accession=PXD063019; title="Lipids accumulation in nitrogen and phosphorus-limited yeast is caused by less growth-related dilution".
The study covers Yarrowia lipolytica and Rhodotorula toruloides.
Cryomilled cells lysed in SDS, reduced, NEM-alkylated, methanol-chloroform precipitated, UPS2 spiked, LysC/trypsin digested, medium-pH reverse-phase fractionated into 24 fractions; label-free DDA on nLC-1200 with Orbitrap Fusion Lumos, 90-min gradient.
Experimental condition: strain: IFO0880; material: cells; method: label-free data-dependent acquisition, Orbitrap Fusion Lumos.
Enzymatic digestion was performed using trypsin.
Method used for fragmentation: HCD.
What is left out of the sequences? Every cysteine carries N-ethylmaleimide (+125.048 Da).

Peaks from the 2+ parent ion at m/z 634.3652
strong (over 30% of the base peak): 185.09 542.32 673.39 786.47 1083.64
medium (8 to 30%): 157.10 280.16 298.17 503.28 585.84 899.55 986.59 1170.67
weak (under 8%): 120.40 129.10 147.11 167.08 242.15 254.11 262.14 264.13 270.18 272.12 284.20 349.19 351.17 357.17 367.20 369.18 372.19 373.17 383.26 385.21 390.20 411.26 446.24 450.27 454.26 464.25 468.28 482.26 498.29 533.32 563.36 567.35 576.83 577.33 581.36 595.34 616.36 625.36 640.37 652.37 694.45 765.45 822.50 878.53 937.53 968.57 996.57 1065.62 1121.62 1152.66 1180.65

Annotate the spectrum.
147.11 = y1 +K, 262.14 = y2 +D, 390.20 = y3 +Q, 503.28 = y4 +I, 616.36 = y5 +I, 673.39 = y6 +G, 786.47 = y7 +I, 899.55 = y8 +I, 986.59 = y9 +S, 1083.64 = y10 +P, 542.32 = y10^2, 1170.67 = y11 +S, 585.84 = y11^2, 185.09 = b2 +PS, 369.18 = b4 +PS, 482.26 = b5 +I, 595.34 = b6 +I, 652.37 = b7 +G, 765.45 = b8 +I, 878.53 = b9 +I, 1121.62 = b11 +QD, 129.10 = y1-H2O, 372.19 = y3-H2O, 373.17 = y3-NH3, 968.57 = y9-H2O, 1065.62 = y10-H2O, 533.32 = y10-H2O^2, 1152.66 = y11-H2O, 576.83 = y11-H2O^2, 167.08 = b2-H2O, 264.13 = b3-H2O, 351.17 = b4-H2O, 464.25 = b5-H2O, 577.33 = b6-H2O, 157.10 = a2, 454.26 = a5, 567.35 = a6, 625.36 = precursor-H2O^2, 242.15 = int. IQ, 254.11 = int. SPS-H2O, 272.12 = int. SPS, 280.16 = int. PSI-H2O, 284.20 = int. IIG, 298.17 = int. PSI, 357.17 = int. IQD, 385.21 = int. SPSI, 411.26 = int. PSII, 468.28 = int. PSIIG, 581.36 = int. PSIIGI

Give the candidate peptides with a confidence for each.
PSPSIIGIIQDK
Estimated probability: 99%

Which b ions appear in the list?
b2, b4, b5, b6, b7, b8, b9 and b11.

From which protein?
Phosphoribosylaminoimidazole carboxylase (AAT19DRAFT_12132, A0A2T0AFF2, Rhodotorula toruloides), residues 117 to 128; the same sequence is also encoded elsewhere (other genes: 3).

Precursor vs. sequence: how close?
Against the calculated m/z of 634.3665, the error is -2.0 ppm.

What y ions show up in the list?
y1, y2, y3, y4, y5, y6, y7, y8, y9, y10 and y11.